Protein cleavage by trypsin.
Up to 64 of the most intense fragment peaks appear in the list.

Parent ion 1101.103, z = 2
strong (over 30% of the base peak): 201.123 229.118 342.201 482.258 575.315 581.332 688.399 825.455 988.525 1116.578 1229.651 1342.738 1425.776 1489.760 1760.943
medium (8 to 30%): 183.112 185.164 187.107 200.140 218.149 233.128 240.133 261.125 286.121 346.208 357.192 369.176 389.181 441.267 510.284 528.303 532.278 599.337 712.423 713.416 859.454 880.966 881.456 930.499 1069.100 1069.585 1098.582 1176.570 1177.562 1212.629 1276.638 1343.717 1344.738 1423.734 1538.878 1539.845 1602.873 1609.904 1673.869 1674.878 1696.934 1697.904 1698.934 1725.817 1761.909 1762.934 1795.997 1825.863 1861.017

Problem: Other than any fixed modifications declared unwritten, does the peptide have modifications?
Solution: Yes. What should be reported: oxidation on M8.

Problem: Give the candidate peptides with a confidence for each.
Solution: DLIVSALM(ox)LIQYHLTQQAK, probability 99%

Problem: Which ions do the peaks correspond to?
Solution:
- b2+, 229.12
- b3+, 342.20
- y9+, 1116.58
- y7+, 825.46
- y10+, 1229.65
- y8+, 988.53
- y11+, 1342.74
- a2+, 201.12
- y6+, 688.40
- y12+, 1489.76
- y12-CH4SO+, 1425.78
- y5+, 575.32
- y15+, 1760.94
- b6-H2O+, 581.33
- y15-CH4SO+, 1696.93
- b4+, 441.27
- b8+, 859.45
- y2+, 218.15
- y13+, 1602.87
- b6+, 599.34
- b7+, 712.42
- b5+, 528.30
- int LM(ox), 261.13
- b5-H2O+, 510.28
- y9-H2O+, 1098.58
- y3+, 346.21
- y16-CH4SO+, 1796.00
- y14-CH4SO+, 1609.90
- precursor-CH4SO++, 1069.10
- int VS, 187.11
- y10-NH3+, 1212.63
- y2-H2O+, 200.14
- y16++, 930.50
- y15++, 880.97

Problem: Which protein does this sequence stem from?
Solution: A-kinase anchor protein 4 (AKAP4, A0A8U0MUB6, Mustela putorius), residues 534 to 552.